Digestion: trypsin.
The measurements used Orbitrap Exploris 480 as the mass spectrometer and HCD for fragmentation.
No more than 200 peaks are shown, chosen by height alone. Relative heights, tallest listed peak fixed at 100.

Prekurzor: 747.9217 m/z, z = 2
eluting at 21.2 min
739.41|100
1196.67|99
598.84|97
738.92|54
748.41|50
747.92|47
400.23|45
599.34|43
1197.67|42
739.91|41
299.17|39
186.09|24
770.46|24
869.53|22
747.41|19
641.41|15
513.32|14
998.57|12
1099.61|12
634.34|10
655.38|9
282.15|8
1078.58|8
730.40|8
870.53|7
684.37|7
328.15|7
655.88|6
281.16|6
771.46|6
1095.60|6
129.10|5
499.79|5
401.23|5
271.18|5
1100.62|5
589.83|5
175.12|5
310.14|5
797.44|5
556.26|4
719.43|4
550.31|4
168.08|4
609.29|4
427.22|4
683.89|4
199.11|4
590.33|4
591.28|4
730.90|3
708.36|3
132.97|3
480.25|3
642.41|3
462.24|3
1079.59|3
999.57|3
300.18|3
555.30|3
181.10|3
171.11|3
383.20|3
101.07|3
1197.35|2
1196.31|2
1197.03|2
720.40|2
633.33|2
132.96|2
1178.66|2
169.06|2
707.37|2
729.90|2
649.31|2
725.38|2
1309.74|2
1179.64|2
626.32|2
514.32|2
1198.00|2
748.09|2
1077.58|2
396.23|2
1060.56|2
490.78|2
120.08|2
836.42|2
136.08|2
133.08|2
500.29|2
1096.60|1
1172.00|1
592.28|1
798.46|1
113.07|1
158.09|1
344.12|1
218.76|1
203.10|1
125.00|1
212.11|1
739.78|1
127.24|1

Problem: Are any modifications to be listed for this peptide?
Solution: None.

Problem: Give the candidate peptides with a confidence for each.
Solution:
  QGLPTEVEKIPGAR	99%

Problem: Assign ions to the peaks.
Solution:
* 101.07 = a1
* 158.09 = a2
* 168.08 = b2-H2O
* 169.06 = b2-NH3
* 171.11 = int. GL
* 175.12 = y1
* 181.10 = int. PT-H2O
* 186.09 = b2
* 199.11 = int. PT
* 271.18 = a3
* 281.16 = b3-H2O
* 282.15 = b3-NH3
* 299.17 = b3
* 300.18 = b3 M+1
* 310.14 = int. PTE-H2O
* 328.15 = int. PTE
* 383.20 = y4-NH3
* 396.23 = b4
* 400.23 = y4
* 401.23 = y4 M+1
* 427.22 = int. PTEV
* 480.25 = b5-NH3
* 490.78 = y9-H2O++
* 499.79 = y9++
* 500.29 = y9++ M+1
* 513.32 = y5
* 514.32 = y5 M+1
* 550.31 = y10++
* 556.26 = int. PTEVE
* 589.83 = y11-H2O++
* 590.33 = y11-H2O++ M+1
* 598.84 = y11++
* 599.34 = y11++ M+1
* 609.29 = b6-NH3
* 626.32 = b6
* 641.41 = y6
* 642.41 = y6 M+1
* 655.38 = y12++
* 655.88 = y12++ M+1
* 683.89 = y13++
* 707.37 = b7-H2O
* 708.36 = b7-NH3
* 725.38 = b7
* 738.92 = prec-H2O++
* 739.41 = prec-NH3++
* 739.91 = prec-NH3++ M+1
* 747.92 = prec++
* 770.46 = y7
* 771.46 = y7 M+1
* 836.42 = b8-H2O
* 869.53 = y8
* 870.53 = y8 M+1
* 998.57 = y9
* 999.57 = y9 M+1
* 1078.58 = b10-NH3
* 1079.59 = b10-NH3 M+1
* 1095.60 = b10
* 1096.60 = b10 M+1
* 1099.61 = y10
* 1100.62 = y10 M+1
* 1178.66 = y11-H2O
* 1179.64 = y11-NH3
* 1196.67 = y11
* 1197.67 = y11 M+1
* 1309.74 = y12